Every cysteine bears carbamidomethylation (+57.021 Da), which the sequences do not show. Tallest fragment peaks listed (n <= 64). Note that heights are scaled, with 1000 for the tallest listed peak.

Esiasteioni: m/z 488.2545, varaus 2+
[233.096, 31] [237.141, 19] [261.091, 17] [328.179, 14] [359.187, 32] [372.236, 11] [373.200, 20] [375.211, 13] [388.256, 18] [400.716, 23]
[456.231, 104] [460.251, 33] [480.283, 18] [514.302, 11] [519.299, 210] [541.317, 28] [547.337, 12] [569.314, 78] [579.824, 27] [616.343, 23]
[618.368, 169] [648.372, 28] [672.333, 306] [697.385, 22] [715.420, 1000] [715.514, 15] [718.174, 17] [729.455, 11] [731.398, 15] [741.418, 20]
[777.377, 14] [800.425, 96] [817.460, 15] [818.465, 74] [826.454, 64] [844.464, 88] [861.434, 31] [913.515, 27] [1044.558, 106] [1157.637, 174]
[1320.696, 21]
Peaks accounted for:
388.256 → y3 +QLK
519.299 → y4 +M
618.368 → y5 +V
715.420 → y6 +P
844.464 → y7 +E
261.091 → b2 +ME
826.454 → y7-H2O
233.096 → a2
456.231 → int PVMQ
569.314 → int PVMQL
Best hit: MEPVMQLK - 99%
Precursor mass error: +1.6 ppm; Explained intensity: 58%; Bond coverage: 5 of 7

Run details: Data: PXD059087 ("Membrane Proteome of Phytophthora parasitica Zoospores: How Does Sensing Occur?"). The sample originates from Phytophthora nicotianae. Sample conditions: material: zoospore flagella membrane fraction; time: zoospore stage; medium: V8 liquid medium, then 2% water agar for 7 days, zoospores released in water; extract: membrane-enriched (Mem-PER), SDS-PAGE gel band in-gel tryptic digest. Enzyme: trypsin. Instrument: timsTOF Pro.